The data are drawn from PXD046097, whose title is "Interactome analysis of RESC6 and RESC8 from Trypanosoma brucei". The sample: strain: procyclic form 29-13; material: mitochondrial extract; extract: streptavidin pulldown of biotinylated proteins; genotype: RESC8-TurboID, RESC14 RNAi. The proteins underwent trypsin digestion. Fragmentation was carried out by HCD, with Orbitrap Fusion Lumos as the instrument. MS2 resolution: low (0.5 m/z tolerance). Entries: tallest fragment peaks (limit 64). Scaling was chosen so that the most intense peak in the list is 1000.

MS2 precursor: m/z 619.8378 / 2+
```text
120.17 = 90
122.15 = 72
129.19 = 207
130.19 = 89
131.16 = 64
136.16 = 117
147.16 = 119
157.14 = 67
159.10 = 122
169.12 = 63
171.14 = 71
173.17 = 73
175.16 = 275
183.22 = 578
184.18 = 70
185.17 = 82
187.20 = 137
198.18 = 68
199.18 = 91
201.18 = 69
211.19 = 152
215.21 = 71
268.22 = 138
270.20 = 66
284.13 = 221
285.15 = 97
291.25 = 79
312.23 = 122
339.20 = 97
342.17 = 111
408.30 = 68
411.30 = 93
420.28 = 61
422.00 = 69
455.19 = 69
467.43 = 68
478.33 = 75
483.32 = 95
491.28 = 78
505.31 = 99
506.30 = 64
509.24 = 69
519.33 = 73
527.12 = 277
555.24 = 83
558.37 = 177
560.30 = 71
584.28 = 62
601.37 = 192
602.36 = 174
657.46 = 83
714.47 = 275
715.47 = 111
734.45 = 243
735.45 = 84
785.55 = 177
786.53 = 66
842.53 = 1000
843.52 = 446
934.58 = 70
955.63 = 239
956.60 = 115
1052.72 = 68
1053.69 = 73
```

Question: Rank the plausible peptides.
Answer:
- DAPIGAGVFVHR | very high

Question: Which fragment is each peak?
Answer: 842.53 (y8); 843.52 (y8 iso1); 527.12 (y10++); 175.16 (y1); 714.47 (y6); 955.63 (y9); 284.13 (b3); 558.37 (y4); 785.55 (y7); 187.20 (b2); 312.23 (y2); 159.10 (a2); 956.60 (y9 iso1); 715.47 (y6 iso1); 411.30 (y3); 120.17 (imm. F); 657.46 (y5); 478.33 (y9++); 422.00 (y8++); 1052.72 (y10); 157.14 (y1-H2O); 786.53 (y7 iso1); 169.12 (b2-H2O)

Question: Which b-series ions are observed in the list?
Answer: b2 and b3.

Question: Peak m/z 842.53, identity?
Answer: The peak at m/z 842.53 is the ion y8, which here means the last 8 residues (GAGVFVHR), charge 1+.

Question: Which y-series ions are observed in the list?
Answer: y1, y2, y3, y4, y5, y6, y7, y8, y9 and y10.

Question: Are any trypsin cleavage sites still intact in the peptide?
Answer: Zero.